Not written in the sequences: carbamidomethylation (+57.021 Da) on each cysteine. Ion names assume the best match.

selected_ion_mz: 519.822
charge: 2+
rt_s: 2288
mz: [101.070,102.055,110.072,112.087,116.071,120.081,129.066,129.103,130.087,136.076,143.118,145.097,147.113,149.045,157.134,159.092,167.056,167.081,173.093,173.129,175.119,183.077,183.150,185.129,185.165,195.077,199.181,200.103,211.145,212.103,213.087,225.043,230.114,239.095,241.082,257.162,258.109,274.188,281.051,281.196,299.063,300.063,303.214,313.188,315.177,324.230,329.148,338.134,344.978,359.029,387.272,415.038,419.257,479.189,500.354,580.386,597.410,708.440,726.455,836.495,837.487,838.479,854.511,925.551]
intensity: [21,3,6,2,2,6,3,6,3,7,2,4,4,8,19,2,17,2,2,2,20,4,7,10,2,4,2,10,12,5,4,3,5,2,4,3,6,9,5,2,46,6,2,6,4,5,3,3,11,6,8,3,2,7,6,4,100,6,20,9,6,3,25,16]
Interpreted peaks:
175.119	y1 +R
274.188	y2 +V
387.272	y3 +I
500.354	y4 +L
597.410	y5 +P
726.455	y6 +E
854.511	y7 +Q
925.551	y8 +A
185.129	b2 +IA
313.188	b3 +Q
257.162	y2-17
580.386	y5-17
708.440	y6-18
836.495	y7-18
837.487	y7-17
157.134	a2
183.150	int(PL-28)
200.103	int(AQ)
211.145	int(PL)
230.114	int(QE-28)
258.109	int(QE)
324.230	int(PLI)
329.148	int(AQE)
101.070	Q immonium
102.055	E immonium
112.087	R-17 immonium
Possible peptides:
* IAQEPLIVR	99%
PTMs: none | Elemental formula: C47H83N13O13 | Theoretical neutral mass: 1037.6233 Da | Explained intensity: 63% | Bonds covered: 8 of 8 | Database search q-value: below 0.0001 | From protein: HTH lysR-type domain-containing protein (HMPREF9195_01664, A0AA87NSH3) | Residues: 185-193 | Order not fixed by the main ion series: none

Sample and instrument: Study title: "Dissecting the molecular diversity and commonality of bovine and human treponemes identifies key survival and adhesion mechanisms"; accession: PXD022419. Conditions of this sample: material: cell pellet. Protease used: trypsin. The spectra were recorded on Q Exactive.